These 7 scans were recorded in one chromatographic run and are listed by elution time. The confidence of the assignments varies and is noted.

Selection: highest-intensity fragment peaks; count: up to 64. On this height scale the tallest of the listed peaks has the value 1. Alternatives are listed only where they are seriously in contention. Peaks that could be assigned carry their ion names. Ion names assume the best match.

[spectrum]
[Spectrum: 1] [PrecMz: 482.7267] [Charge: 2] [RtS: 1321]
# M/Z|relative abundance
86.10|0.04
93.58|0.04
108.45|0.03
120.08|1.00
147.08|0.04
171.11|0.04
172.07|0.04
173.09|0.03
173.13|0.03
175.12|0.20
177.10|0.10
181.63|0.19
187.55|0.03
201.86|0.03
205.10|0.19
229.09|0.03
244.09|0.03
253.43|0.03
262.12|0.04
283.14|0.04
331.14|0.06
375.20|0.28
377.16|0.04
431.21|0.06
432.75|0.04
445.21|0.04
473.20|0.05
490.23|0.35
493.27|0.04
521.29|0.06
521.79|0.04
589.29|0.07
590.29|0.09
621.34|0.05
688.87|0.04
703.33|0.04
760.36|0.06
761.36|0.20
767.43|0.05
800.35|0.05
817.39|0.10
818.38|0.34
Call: no confident match

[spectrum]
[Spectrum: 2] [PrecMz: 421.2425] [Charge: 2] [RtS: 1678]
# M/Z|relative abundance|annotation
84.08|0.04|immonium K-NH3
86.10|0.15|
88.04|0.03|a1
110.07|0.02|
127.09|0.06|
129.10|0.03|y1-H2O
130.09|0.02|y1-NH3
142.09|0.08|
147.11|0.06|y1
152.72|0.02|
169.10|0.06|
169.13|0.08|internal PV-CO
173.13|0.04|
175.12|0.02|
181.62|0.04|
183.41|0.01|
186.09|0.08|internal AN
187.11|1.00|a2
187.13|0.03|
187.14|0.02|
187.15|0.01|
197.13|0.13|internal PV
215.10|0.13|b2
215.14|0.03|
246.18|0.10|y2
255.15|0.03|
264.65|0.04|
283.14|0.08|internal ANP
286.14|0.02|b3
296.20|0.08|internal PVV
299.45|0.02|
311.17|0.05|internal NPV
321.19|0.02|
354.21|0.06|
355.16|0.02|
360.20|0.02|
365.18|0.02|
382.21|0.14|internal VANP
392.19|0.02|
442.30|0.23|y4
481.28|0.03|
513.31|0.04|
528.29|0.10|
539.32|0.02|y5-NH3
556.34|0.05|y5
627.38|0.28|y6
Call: DVANPVVK - likely, 80%; alternatively other - unlikely, 20%

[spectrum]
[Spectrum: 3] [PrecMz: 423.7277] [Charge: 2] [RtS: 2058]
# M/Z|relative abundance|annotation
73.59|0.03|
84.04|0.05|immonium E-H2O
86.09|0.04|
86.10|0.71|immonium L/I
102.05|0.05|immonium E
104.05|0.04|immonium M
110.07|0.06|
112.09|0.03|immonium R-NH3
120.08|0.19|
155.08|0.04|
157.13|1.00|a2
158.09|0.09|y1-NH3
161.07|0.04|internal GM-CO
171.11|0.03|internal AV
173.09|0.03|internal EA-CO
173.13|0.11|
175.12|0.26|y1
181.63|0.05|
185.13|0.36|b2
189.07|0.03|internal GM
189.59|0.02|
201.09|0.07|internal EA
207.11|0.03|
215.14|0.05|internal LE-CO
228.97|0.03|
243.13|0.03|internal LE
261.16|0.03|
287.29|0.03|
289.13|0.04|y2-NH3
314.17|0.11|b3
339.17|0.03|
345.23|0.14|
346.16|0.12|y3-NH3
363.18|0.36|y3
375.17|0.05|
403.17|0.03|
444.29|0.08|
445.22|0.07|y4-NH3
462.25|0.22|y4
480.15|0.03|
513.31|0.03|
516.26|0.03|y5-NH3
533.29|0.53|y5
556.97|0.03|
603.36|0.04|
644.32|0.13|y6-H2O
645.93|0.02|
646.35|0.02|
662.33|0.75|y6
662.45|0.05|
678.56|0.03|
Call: ALEAVGMR - probable, 90%
Chemical formula: C35H63N11O11S | Share of listed intensity explained: 81% | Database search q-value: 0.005

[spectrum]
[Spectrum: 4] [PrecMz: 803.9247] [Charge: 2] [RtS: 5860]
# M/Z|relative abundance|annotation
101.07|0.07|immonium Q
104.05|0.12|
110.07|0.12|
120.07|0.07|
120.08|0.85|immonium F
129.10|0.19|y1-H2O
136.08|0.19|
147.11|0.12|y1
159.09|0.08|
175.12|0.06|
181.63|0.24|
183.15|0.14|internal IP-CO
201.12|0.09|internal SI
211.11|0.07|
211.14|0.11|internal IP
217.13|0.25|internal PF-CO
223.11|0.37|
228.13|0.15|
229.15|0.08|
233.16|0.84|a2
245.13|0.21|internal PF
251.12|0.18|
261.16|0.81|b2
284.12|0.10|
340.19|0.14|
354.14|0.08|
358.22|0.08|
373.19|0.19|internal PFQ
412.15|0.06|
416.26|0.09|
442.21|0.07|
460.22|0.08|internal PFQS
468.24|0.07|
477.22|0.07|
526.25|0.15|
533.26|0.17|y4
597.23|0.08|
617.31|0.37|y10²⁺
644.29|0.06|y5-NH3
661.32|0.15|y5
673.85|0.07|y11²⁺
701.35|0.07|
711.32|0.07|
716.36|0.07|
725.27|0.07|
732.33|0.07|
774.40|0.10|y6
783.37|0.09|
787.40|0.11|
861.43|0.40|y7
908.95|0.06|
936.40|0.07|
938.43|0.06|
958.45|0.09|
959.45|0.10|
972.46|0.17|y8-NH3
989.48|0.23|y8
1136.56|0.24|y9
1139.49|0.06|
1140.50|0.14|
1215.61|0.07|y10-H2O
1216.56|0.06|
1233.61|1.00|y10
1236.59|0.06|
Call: FLIPFQSIQEQEK - confident, 99%
Chemical formula: C75H115N17O22 | Share of listed intensity explained: 64% | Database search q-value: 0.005 | Protein match: DNA-directed RNA polymerase subunit beta'' (rpoC2, P56764)

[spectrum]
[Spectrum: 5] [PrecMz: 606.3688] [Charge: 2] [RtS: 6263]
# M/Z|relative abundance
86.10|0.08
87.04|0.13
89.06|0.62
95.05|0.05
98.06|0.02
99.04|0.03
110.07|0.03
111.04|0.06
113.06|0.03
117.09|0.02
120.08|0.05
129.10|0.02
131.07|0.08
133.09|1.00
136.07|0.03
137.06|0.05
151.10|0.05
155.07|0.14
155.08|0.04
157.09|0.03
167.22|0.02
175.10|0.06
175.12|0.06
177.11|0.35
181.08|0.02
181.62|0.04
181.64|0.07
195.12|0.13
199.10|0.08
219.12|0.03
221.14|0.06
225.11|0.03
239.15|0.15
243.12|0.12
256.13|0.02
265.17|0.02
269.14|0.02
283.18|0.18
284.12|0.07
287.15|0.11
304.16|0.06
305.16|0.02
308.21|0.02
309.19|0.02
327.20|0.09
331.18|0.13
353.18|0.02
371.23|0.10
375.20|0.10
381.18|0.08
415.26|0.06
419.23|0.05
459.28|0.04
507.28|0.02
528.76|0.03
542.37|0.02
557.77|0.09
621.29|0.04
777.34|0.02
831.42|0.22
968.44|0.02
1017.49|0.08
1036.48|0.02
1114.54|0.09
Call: no peptide assigned

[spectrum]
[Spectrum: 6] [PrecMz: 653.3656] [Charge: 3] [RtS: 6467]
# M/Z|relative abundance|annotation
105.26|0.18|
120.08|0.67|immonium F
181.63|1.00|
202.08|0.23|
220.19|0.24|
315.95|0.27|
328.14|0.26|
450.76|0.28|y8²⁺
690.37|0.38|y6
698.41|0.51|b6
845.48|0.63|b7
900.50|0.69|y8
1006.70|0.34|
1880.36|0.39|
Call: KDIELVFVNPLSEVVEK - probable, 90%
Chemical formula: C90H148N20O28 | Share of listed intensity explained: 52% | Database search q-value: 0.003

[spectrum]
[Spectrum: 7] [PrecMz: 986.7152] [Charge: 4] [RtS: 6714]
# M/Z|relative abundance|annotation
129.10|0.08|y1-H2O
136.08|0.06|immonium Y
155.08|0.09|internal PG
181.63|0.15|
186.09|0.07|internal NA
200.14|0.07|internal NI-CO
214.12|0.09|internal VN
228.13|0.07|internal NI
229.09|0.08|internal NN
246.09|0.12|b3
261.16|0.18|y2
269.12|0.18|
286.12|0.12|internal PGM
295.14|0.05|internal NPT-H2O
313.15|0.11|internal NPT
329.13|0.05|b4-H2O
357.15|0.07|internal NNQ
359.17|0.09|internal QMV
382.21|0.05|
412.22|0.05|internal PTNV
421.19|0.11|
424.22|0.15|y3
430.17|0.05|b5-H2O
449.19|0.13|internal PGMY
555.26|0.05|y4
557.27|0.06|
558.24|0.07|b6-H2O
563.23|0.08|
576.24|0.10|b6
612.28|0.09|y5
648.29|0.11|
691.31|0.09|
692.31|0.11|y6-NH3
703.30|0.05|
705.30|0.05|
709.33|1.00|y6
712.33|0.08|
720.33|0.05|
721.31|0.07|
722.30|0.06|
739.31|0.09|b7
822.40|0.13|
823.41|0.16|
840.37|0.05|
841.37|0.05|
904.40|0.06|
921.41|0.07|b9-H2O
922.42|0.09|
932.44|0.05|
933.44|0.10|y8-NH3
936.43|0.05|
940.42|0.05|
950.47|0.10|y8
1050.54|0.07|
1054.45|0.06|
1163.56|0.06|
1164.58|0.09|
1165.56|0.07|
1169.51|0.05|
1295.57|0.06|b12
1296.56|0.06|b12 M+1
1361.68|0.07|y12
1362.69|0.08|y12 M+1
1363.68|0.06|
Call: MGGTTQYTVNNQMVNATLMNIADNPTNVQLPGMYNK - probable, 90%
Chemical formula: C166H267N47O56S4 | Share of listed intensity explained: 62% | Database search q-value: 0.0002

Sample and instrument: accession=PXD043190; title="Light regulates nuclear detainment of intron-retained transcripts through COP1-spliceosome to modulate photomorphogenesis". Derived from Arabidopsis thaliana. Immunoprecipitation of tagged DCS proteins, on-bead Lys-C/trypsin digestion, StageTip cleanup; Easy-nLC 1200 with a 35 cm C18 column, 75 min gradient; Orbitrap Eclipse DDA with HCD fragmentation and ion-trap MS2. Recorded for this sample: genotype: DCS3 overexpression (HA tag); treatment: immunoprecipitation bait DCS3 (HA tag). enzyme=trypsin. Fragmentation used: HCD.